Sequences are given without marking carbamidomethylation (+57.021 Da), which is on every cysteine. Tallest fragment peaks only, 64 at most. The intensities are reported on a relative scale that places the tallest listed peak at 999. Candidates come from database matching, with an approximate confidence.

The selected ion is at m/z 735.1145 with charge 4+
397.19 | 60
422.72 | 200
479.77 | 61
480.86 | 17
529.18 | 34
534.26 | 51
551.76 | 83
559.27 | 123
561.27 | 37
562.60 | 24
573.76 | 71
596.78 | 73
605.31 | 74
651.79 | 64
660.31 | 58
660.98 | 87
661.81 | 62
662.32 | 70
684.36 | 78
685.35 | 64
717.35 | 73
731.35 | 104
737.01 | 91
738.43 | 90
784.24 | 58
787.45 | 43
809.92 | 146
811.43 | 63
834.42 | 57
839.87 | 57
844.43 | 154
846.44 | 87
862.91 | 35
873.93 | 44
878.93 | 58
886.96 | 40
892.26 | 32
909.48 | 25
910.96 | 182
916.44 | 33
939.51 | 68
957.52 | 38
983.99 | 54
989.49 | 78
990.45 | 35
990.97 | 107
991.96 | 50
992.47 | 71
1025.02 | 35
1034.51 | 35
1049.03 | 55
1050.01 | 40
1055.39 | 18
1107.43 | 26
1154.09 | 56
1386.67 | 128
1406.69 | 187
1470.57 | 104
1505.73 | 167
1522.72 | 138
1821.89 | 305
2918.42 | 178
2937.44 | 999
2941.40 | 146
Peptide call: DHLHEVLLCSDLVK(hib)AYQHCVSTAR (confidence 40%)
Precursor neutral mass: 2936.429 Da
Ion assignments: b7++ = 422.72, b9++ = 559.27, y10++ = 596.78, b11++ = 660.31, y16+++ = 660.98, b6 = 731.35, y13++ = 809.92, b7 = 844.43, y15++ = 910.96, b8-H2O = 939.51, b8 = 957.52, y16++ = 990.97, y11 = 1406.69, prec = 2937.44

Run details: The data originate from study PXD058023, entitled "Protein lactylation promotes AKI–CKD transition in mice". Organism: Mus musculus. The digestion used trypsin. Which instrument? timsTOF Pro. The peak lists were processed by MaxQuant, which moves fragments of known charge to their 1+ m/z.